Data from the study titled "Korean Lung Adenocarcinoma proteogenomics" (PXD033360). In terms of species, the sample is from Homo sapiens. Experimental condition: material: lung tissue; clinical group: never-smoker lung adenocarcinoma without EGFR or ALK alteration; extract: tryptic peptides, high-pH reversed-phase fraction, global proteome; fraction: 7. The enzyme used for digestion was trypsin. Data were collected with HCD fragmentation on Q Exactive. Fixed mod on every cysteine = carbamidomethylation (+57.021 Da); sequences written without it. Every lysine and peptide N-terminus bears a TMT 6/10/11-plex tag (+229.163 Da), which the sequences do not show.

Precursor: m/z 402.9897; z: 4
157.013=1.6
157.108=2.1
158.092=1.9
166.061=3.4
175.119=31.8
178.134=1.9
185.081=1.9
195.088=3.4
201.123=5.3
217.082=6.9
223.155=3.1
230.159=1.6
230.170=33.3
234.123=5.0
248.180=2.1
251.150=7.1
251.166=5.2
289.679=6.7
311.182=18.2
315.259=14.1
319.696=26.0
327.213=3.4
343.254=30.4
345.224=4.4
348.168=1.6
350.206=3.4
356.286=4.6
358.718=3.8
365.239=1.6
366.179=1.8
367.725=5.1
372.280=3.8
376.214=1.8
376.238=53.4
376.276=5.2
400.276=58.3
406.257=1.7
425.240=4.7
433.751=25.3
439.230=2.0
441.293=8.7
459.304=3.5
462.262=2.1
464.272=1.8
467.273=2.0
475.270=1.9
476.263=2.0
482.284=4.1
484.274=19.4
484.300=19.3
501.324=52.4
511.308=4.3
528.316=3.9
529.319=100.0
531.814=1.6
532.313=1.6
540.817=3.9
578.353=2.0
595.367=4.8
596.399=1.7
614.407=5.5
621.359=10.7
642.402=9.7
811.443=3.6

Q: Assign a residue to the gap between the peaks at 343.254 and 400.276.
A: That is a gap of 57.022, so it matches glycine (G) (residue mass 57.021).

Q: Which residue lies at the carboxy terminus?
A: Arginine (R)

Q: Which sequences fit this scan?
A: LGELTDLHGLRR, 0.99

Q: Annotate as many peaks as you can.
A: b3 (529.32), b2 (400.28), y6^2 (376.24), y4 (501.32), intact tag (230.17), y1 (175.12), b1 (343.25), y5^2 (319.70), y7^2 (433.75), y8^2 (484.27), y4-NH3 (484.30), y5-NH3^2 (311.18), a1 (315.26), y5-NH3 (621.36), b4 (642.40), int(LH) (251.15), int(TD) (217.08), a4 (614.41), y4^2 (251.17), y6-NH3^2 (367.73), y7-NH3^2 (425.24), b3-H2O (511.31), y9^2 (540.82), a2 (372.28), int(HG) (195.09), int(GLR) (327.21), int(LH-CO) (223.16), y1-H2O (157.11), y8-H2O^2 (475.27), y1-NH3 (158.09), int(DLH) (366.18), int(HGLR) (464.27), y9-H2O^2 13C (532.31), y9-H2O^2 (531.81)

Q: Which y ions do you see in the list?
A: y1, y4, y5, y6, y7, y8 and y9.

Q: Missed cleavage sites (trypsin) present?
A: 1, C-terminal to R11.